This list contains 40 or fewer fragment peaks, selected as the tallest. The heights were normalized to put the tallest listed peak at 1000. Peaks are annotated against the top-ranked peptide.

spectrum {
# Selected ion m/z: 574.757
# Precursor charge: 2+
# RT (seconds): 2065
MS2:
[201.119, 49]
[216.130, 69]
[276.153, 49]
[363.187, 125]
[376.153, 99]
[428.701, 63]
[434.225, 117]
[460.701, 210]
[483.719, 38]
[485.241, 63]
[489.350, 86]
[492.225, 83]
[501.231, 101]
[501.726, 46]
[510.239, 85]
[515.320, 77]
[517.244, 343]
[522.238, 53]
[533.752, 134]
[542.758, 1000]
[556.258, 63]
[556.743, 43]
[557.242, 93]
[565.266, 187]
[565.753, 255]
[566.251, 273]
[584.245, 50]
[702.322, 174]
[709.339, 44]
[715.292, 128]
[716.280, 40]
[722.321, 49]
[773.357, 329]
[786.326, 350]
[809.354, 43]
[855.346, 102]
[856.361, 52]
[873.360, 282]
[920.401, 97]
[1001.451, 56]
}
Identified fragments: 276.15 = y(2) +KE, 363.19 = y(3) +S, 434.23 = y(4) +A, 565.27 = y(5) +M, 702.32 = y(6) +H, 773.36 = y(7) +A, 920.40 = y(8) +M[+15.9949], 460.70 = y(8)^2, 517.24 = y(9)^2 +L, 376.15 = b(3) +DLM[+15.9949], 584.25 = b(5) +AH, 715.29 = b(6) +M, 786.33 = b(7) +A, 873.36 = b(8) +S, 1001.45 = b(9) +K, 501.23 = b(9)^2, 428.70 = y(8)-64^2, 485.24 = y(9)-64^2, 855.35 = b(8)-18, 492.23 = b(9)-18^2, 556.26 = a(5), 542.76 = precursor-64^2, 565.75 = precursor-18^2, 566.25 = precursor-17^2
Sequences that fit:
1. DLM[+15.9949]AHMASKE	confident
Modifications: oxidation on M3
Calculated monoisotopic mass: 1147.5002 Da
Explained intensity: 82%
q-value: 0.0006
Protein: Glyceraldehyde-3-phosphate dehydrogenase (GAPDH, P04406)
Location: 326-335
Species: Homo sapiens
Observed mass: 1147.499 Da
Residues the ladder does not order: none

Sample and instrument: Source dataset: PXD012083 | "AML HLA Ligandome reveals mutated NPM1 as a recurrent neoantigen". Organism(s): Homo sapiens. Experimental condition: material: peripheral blood mononuclear cells; clinical group: acute myeloid leukemia; extract: HLA-bound peptides (immunoprecipitation). The samples were not digested with a protease. The fragmentation method was CID.